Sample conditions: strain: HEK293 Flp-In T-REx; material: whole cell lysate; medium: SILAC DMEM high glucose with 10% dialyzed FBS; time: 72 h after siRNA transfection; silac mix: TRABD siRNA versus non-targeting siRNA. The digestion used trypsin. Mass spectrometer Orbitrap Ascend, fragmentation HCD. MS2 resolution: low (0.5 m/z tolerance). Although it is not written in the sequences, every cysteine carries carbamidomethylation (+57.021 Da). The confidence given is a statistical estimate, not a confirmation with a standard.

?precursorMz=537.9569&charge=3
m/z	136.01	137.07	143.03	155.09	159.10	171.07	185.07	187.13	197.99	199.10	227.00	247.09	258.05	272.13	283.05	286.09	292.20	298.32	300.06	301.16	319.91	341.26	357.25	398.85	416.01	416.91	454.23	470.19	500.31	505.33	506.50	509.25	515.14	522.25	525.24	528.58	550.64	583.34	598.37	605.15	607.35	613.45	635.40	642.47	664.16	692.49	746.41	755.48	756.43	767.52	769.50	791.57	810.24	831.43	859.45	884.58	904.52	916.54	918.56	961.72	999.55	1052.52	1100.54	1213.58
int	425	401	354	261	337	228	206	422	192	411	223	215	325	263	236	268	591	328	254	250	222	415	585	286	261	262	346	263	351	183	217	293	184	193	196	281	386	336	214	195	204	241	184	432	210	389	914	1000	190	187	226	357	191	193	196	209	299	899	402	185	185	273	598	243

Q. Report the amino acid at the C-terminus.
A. K (lysine).

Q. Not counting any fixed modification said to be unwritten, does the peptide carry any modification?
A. Yes - a heavy SILAC label on K12 and a heavy SILAC label on K13.

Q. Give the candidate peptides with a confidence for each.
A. VWILTDDSDIYK(+8.01)K(+8.01)
Certainty: very strong, 99%

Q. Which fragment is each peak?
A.
- Imm-Y, 136.01
- y1, 155.09
- Imm-W, 159.10
- a2, 258.05
- b2, 286.09
- y3, 454.23
- y8^2, 500.31
- y12^3, 505.33
- y9^2, 550.64
- y10-18^2, 598.37
- y10^2, 607.35
- b5, 613.45
- y11^2, 664.16
- y6, 769.50
- y7, 884.58
- y8, 999.55
- y9, 1100.54
- y10, 1213.58

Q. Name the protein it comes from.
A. WD repeat-containing protein 75 (WDR75, Q8IWA0), residues 472 to 484.

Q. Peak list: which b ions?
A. b2 and b5.

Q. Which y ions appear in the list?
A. y1, y3, y6, y7, y8, y9, y10, y11 and y12.